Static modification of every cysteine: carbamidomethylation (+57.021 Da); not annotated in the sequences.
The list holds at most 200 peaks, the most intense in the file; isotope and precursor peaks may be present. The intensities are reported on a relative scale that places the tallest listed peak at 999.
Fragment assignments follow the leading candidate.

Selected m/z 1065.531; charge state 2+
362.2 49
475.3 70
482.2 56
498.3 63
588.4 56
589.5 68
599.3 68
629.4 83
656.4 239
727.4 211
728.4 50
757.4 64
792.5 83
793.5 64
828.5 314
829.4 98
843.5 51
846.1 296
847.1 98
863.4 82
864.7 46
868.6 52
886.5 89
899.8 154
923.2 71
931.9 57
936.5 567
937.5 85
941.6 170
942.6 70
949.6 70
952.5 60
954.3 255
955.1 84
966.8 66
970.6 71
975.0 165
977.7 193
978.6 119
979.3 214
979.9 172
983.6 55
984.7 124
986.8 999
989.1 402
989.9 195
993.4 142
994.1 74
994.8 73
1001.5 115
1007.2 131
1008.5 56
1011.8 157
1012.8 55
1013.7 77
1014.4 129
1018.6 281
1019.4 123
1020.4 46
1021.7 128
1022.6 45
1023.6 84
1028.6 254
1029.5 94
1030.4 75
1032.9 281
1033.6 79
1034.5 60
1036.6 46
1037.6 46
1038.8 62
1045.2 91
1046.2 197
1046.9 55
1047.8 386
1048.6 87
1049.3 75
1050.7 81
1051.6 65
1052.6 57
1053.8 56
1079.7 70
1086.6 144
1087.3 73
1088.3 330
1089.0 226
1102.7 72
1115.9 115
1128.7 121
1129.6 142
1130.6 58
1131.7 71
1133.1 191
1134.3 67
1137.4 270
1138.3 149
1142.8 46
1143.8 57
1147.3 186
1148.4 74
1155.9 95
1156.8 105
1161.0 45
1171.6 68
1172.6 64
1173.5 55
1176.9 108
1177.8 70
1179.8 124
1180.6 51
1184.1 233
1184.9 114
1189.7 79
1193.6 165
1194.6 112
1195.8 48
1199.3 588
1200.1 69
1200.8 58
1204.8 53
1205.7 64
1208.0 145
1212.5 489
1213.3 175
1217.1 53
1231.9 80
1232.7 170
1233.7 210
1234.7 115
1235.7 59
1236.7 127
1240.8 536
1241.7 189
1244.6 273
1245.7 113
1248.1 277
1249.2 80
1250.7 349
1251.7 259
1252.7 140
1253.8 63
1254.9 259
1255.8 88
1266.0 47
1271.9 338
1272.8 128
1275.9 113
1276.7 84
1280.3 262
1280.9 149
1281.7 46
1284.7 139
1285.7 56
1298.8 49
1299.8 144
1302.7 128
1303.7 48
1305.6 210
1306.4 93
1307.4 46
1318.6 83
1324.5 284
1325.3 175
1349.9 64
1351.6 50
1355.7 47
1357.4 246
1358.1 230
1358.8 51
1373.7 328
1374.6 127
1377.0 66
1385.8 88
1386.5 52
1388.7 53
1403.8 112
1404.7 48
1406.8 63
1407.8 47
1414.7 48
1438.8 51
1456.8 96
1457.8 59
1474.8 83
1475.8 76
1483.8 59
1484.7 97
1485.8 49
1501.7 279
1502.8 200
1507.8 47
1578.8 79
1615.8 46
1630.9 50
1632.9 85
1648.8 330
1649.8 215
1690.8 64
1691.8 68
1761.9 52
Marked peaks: 498.3 y4 | 599.3 y5 | 656.4 y6 | 727.4 y7 | 828.5 y8 | 941.6 y9 | 1028.6 y10 | 1129.6 y11 | 1244.6 y12 | 1373.7 y13 | 1501.7 y14 | 1648.8 y15 | 1761.9 y16 | 986.8 y18++ | 482.2 b5 | 629.4 b6 | 757.4 b7 | 886.5 b8 | 1001.5 b9 | 1189.7 b11 | 1302.7 b12 | 1403.8 b13 | 1474.8 b14 | 1632.9 b16 | 1355.7 y13-H2O | 1483.8 y14-H2O | 1484.7 y14-NH3 | 1630.9 y15-H2O | 983.6 b9-H2O | 1171.6 b11-H2O | 1284.7 b12-H2O | 1385.8 b13-H2O | 1456.8 b14-H2O | 1615.8 b16-NH3 | 728.4 y7 isotope | 829.4 y8 isotope | 942.6 y9 isotope | 1029.5 y10 isotope | 1130.6 y11 isotope | 1245.7 y12 isotope | 1303.7 b12 isotope | 1374.6 y13 isotope | 1404.7 b13 isotope | 1475.8 b14 isotope | 1485.8 y14-NH3 isotope | 1502.8 y14 isotope | 1649.8 y15 isotope
Rank 1: ASPLLFQEDTSLTAGTSYTK 99%
Modified residues: none
Organism: Chlamydomonas reinhardtii
Residues the ladder does not order: A1-S2, P3-L4, S17-K20

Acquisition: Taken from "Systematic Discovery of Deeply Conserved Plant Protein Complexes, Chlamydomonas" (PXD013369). Origin (species): Chlamydomonas reinhardtii. Recorded for this sample: run type: fraction series; material: whole cells; fraction: 50. The digestion used trypsin. Tandem mass spectra were obtained by CID. MS2 resolution: low (0.5 m/z tolerance).